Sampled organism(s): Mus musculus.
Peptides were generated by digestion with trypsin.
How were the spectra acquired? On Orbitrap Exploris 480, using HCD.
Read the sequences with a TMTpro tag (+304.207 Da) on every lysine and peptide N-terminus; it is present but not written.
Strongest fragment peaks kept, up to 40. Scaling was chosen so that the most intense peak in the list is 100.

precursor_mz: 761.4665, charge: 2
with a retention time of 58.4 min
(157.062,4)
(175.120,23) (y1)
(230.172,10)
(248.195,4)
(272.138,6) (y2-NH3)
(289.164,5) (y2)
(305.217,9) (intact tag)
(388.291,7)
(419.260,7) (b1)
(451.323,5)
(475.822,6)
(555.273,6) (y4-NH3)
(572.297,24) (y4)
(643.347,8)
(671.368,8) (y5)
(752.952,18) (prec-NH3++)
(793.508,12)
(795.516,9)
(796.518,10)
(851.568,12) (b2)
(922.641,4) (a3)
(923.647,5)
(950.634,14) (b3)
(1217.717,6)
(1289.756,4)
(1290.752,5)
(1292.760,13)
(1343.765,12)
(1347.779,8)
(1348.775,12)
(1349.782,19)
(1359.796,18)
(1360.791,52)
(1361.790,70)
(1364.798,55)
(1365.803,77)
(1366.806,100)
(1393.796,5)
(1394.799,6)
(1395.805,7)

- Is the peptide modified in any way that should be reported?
  No, none to report.

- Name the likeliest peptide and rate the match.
  - NKVPWNR | 0.98

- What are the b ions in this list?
  b1, b2 and b3.